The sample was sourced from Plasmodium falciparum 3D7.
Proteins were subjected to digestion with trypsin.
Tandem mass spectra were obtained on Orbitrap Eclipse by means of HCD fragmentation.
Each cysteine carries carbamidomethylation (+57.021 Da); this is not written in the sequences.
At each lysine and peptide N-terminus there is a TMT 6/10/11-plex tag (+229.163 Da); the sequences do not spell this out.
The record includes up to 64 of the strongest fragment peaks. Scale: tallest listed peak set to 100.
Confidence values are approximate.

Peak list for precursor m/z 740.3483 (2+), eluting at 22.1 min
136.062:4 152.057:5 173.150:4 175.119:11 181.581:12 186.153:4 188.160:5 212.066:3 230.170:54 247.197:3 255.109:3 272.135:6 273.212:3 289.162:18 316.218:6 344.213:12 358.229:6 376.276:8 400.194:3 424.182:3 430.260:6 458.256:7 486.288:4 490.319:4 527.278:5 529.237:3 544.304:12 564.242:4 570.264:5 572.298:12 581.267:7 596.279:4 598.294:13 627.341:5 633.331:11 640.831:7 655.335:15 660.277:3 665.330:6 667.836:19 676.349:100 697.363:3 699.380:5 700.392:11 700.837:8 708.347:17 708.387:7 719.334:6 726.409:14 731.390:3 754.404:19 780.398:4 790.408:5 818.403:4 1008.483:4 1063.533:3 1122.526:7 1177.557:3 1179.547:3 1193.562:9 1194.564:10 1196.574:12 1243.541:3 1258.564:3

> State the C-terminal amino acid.
Arginine, i.e. R.

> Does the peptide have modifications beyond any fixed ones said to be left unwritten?
Yes. Present: oxidation on M4 and oxidation on M7.

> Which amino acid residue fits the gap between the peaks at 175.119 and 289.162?
The spacing comes out at 114.043. That corresponds to asparagine (N), residue mass 114.043.

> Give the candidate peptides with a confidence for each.
NNNM[Oxidation]VPM[Oxidation]ENR (prob. 99%)

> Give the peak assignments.
y(1) 175.119, whole tag 230.170, y(2)-NH3 272.135, y(2) 289.162, a(1) 316.218, b(1) 344.213, y(3)-H2O 400.194, a(2) 430.260, b(2) 458.256, a(3) 544.304, b(3) 572.298, y(5)-CH4SO 598.294, b(4)-CH4SO 655.335, y(6)-CH4SO 697.363, precursor-CH4SO++ 708.347, b(4) 719.334, b(5)-CH4SO 754.404, a(5) 790.408, b(5) 818.403

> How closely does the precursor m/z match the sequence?
The error is +0.8 ppm relative to the theoretical m/z of 740.3477.

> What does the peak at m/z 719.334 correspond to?
That peak, m/z 719.334, is b(4): the first 4 residues (NNNM), charge 1+.

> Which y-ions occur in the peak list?
y1 and y2.